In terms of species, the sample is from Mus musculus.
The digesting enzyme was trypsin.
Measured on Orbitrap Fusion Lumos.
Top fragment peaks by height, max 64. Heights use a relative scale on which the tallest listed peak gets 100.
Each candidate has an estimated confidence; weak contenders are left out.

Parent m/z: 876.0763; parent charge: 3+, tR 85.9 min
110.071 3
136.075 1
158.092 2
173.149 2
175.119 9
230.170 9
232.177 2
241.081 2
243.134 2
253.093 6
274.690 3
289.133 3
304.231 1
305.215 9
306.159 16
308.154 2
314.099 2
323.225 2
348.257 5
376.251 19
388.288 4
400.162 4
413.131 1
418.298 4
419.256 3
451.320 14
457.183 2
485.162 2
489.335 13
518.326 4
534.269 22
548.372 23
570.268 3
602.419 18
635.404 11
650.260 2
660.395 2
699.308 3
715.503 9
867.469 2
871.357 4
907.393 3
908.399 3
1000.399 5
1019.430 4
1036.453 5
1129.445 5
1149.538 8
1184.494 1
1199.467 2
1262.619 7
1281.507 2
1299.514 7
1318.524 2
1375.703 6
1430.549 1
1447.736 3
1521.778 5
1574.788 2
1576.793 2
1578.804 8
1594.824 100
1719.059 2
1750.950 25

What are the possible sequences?
DHFGLEGDEESTMLEDSVSPK(tmtpro) (very high)

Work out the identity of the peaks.
451.320 y1 | 548.372 y2 | 274.690 y2²⁺ | 635.404 y3 | 253.093 b2 | 400.162 b3 | 457.183 b4 | 570.268 b5 | 699.308 b6 | 871.357 b8 | 1000.399 b9 | 1129.445 b10 | 1299.514 b12-H2O | 650.260 b12-H2O²⁺ | 1430.549 b13-H2O | 110.071 imm H | 305.215 tag ion